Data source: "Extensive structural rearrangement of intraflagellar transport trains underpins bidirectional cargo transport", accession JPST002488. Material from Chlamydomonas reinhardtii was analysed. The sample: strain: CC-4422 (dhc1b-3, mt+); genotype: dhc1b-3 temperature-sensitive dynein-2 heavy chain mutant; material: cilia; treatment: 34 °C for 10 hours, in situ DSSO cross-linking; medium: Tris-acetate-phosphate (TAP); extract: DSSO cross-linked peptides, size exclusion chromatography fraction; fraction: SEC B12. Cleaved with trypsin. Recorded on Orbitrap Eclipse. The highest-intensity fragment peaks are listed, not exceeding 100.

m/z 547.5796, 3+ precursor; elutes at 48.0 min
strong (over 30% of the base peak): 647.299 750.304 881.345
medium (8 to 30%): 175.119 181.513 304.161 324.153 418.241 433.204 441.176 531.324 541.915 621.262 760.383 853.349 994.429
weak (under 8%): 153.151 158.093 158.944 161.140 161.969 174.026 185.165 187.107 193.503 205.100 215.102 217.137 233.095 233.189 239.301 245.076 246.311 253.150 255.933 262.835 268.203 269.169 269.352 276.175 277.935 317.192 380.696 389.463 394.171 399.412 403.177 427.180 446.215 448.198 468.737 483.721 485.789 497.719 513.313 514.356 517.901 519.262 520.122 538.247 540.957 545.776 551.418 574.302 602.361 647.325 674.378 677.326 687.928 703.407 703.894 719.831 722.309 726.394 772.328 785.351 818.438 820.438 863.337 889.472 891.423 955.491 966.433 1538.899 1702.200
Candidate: SDRFDEMIVDEER
ID confidence: confident, 99%
Elemental formula: C67H105N19O27S | Precursor mass error: +1.3 ppm | Share of listed intensity explained: 67% | Bonds covered: 8 of 12 | Protein match: Uncharacterized protein (CHLRE_16g679900v5, A0A2K3CV53) | Protein positions: 684-696 | Neutral mass: 1639.717 Da
Matched peaks: 647.299 [y5+]; 881.345 [b7+]; 750.304 [b6+]; 994.429 [b8+]; 760.383 [y6+]; 433.204 [y3+]; 324.153 [y5++]; 621.262 [b5+]; 853.349 [a7+]; 441.176 [b7++]; 304.161 [y2+]; 175.119 [y1+]; 497.719 [b8++]; 966.433 [a8+]; 380.696 [y6++]; 891.423 [y7+]; 863.337 [b7-H2O+]; 722.309 [a6+]; 215.102 [internal-VD]; 245.076 [internal-DE]; 446.215 [y7++]; 719.831 [y11++]; 538.247 [b9-H2O++]; 187.107 [internal-VD-CO]; 158.093 [y1-NH3+]